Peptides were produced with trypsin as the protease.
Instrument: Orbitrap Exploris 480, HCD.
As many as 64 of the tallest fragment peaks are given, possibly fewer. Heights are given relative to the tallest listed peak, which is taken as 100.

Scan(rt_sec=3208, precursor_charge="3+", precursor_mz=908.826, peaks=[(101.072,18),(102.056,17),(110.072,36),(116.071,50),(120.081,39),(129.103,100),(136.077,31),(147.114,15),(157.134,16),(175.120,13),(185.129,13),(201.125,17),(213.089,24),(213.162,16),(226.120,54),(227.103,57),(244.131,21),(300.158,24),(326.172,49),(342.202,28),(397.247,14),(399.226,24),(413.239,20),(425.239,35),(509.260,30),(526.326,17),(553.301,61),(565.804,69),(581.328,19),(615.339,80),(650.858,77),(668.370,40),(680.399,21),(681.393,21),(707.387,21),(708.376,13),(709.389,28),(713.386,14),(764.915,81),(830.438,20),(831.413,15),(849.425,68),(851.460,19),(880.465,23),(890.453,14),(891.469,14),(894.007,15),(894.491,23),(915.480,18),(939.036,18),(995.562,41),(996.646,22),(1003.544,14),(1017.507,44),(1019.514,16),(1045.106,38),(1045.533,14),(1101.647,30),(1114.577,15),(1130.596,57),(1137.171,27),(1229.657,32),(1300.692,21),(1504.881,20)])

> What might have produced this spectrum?
IVEAHGNGAPALVALDMVAAGVPDLVQP
Posterior probability: 0.99

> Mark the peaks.
- y1+, 116.071
- y2+, 244.131
- y6+, 668.370
- b2+, 213.162
- b3+, 342.202
- b4+, 413.239
- b9+, 849.425
- b11+, 1017.507
- b11++, 509.260
- b12+, 1130.596
- b12++, 565.804
- b13+, 1229.657
- b13++, 615.339
- b14+, 1300.692
- b14++, 650.858
- b15++, 707.387
- b16++, 764.915
- b17++, 830.438
- b19++, 915.480
- y2-H2O+, 226.120
- y2-NH3+, 227.103
- y3-NH3+, 326.172
- y5-H2O+, 553.301
- b9-H2O+, 831.413
- internal AL-CO, 157.134
- internal AL, 185.129
- internal PD, 213.089
- internal VEA, 300.158
- internal VALD, 399.226
- internal VPDL, 425.239
- Imm-Q, 101.072
- Imm-E, 102.056
- Imm-H, 110.072

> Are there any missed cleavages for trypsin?
The peptide contains none.